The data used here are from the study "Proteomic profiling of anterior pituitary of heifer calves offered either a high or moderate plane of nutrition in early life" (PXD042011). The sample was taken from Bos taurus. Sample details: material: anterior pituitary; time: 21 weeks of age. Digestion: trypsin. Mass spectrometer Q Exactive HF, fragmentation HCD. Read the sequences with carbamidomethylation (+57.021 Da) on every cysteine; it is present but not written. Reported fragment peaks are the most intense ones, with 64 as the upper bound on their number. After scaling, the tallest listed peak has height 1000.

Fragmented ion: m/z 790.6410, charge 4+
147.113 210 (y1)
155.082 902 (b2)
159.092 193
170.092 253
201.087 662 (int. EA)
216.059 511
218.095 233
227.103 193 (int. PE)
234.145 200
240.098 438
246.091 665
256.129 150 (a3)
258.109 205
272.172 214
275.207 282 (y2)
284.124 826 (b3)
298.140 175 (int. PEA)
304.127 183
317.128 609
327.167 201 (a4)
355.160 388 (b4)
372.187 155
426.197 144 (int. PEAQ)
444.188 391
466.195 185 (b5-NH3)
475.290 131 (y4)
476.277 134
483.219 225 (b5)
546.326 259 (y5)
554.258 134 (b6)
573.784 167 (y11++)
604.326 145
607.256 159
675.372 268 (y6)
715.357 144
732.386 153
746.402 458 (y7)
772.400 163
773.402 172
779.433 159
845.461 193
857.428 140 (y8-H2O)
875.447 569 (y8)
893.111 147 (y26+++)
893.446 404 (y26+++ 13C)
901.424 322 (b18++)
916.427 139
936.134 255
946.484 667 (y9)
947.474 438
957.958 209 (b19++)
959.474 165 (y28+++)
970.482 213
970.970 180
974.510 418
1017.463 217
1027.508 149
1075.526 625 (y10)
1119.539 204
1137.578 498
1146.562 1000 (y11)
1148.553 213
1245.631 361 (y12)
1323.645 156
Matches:
1. GPEAQAESAAARAELEYGLVAEAEAEAAEKK, high
Share of listed intensity explained: 55% | Bonds covered: 17 of 30 | Protein match: Pro-opiomelanocortin (POMC, P01190) | Residues the ladder does not order: G1-P2, E7-G18, A28-E29